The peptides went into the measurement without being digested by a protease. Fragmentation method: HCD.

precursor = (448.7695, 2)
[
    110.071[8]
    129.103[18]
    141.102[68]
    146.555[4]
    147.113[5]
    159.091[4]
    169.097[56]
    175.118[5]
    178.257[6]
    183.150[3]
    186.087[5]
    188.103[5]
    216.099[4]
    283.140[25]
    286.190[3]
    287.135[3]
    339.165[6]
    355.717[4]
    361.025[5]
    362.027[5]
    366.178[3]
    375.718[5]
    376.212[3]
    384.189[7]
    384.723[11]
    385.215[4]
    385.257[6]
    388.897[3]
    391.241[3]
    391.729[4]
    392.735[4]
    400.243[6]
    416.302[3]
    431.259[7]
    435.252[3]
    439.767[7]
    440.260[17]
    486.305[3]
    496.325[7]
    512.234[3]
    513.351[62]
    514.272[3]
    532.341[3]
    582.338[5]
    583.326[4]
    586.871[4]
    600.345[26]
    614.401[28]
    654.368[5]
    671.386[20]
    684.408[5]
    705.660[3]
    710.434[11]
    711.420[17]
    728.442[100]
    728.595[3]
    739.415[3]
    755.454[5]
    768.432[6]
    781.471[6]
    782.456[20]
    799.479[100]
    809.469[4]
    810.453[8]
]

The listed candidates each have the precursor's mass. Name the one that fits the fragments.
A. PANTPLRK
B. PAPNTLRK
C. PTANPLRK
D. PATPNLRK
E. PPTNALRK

Candidate A, PANTPLRK.

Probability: 99%
Assigned peaks:
y1 +K	147.11
y3 +LR	416.30
y4 +P	513.35
y5 +T	614.40
y6 +N	728.44
y7 +A	799.48
y7²⁺	400.24
b2 +PA	169.10
b3 +N	283.14
b4 +T	384.19
b7²⁺ +PLR	375.72
y1-H2O	129.10
y2-NH3	286.19
y4-NH3	496.33
y6-H2O	710.43
y6-NH3	711.42
y6-H2O²⁺	355.72
y7-H2O	781.47
y7-NH3	782.46
y7-H2O²⁺	391.24
y7-NH3²⁺	391.73
b4-H2O	366.18
a2	141.10
p-H2O²⁺	439.77
p-NH3²⁺	440.26
int. AN	186.09
int. NT-CO	188.10
int. NT	216.10
int. ANT	287.14